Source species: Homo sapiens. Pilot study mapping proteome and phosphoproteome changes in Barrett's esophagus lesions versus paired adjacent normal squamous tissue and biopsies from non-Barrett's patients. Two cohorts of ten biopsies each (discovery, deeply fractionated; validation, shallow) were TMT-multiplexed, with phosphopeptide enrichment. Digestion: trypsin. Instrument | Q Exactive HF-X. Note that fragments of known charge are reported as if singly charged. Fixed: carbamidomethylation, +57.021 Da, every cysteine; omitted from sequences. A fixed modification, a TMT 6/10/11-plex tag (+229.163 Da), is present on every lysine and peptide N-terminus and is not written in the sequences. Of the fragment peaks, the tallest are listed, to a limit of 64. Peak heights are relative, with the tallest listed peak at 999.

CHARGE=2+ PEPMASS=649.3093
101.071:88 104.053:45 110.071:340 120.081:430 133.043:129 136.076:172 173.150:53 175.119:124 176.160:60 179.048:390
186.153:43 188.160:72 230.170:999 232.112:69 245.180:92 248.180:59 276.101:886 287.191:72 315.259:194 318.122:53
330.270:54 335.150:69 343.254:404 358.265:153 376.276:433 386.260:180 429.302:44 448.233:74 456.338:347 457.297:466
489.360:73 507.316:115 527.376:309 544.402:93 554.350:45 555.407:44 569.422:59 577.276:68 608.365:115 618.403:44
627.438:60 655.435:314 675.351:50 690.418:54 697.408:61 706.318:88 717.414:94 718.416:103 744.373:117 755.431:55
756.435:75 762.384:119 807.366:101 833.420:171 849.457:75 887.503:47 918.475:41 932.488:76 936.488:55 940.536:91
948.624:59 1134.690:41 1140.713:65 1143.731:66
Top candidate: INPYMSSPC
Match confidence: 99%
Calculated mass: 1296.6045 Da; Mass error: -0.4 ppm; Bonds covered: 6 of 8; From protein: Large ribosomal subunit protein uL22 (RPL17, P18621); Protein positions: 136-144; Neutral mass: 1296.604 Da
Peak identities: 104.053 -> imm. M, 133.043 -> imm. C(cam), 136.076 -> imm. Y, 179.048 -> y1+, 230.170 -> intact tag, 276.101 -> y2+, 315.259 -> a1+, 343.254 -> b1+, 429.302 -> a2+, 457.297 -> b2+, 554.350 -> b3+, 717.414 -> b4+